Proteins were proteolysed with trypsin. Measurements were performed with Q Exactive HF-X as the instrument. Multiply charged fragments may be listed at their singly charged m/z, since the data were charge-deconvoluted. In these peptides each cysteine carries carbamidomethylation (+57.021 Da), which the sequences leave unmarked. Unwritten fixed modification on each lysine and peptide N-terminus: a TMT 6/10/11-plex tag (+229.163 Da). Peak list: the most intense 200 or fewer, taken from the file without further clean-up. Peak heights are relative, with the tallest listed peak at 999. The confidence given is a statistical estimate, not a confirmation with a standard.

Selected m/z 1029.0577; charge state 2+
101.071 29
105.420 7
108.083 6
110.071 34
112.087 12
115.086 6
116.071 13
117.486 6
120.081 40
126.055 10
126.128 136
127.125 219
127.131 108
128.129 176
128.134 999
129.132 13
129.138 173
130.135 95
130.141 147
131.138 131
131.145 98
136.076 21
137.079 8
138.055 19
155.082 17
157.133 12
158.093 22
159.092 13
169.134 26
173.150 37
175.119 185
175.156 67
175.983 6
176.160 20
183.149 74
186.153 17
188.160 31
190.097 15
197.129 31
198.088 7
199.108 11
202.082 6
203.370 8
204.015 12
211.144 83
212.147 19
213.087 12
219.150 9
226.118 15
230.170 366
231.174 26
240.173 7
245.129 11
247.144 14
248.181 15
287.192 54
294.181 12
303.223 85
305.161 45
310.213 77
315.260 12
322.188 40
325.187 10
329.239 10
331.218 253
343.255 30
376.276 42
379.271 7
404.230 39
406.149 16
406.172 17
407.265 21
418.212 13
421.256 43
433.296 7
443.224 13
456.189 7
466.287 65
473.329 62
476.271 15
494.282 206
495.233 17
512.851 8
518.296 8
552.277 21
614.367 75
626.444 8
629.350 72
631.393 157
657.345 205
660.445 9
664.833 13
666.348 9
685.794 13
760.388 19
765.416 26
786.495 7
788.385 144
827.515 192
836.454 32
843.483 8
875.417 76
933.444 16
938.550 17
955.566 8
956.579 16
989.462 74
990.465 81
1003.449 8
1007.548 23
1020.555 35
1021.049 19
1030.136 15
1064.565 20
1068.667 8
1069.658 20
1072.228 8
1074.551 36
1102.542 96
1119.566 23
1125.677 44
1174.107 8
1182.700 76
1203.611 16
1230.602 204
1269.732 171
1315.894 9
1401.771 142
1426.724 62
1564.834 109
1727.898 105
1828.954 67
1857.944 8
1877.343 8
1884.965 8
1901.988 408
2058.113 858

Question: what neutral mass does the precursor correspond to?
2056.101 Da = 2 × (m/z − 1.00728).

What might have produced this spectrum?
TYYMSGGLQPVPIVFR (0.99)

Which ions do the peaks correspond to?
128.134 → reporter
230.170 → cleaved tag
331.218 → b1
127.125 → reporter
494.282 → b2
657.345 → b3
1230.602 → b9
827.515 → y7
175.119 → y1
128.129 → reporter
129.138 → reporter
1269.732 → y12
631.393 → y5
130.141 → reporter
788.385 → b4
126.128 → reporter
131.138 → reporter
127.131 → reporter
131.145 → reporter
1102.542 → b8
130.135 → reporter
303.223 → a1
211.144 → int. PI
990.465 → b7 M+1
310.213 → int. VPI
1182.700 → y11
875.417 → b5
614.367 → y5-NH3
989.462 → b7
183.149 → int. PI-CO
629.350 → a3
466.287 → a2
1426.724 → b11
305.161 → y2-NH3
1125.677 → y10
421.256 → y3
322.188 → y2
120.081 → imm F
404.230 → y3-NH3
1074.551 → a8
197.129 → int. PV
101.071 → imm Q
169.134 → int. PV-CO
231.174 → cleaved tag M+1
158.093 → y1-NH3
407.265 → int. PVPI
136.076 → imm Y
760.388 → a4
212.147 → int. PI M+1
938.550 → y8-NH3
476.271 → b2-H2O
226.118 → int. QP
247.144 → int. VF
129.132 → reporter
112.087 → imm R-NH3
294.181 → int. PVP
325.187 → int. QPV
219.150 → int. VF-CO
955.566 → y8
1068.667 → y9
202.082 → int. SGG

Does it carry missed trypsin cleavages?
No site was missed.

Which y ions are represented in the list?
y1, y2, y3, y5, y7, y8, y9, y10, y11 and y12.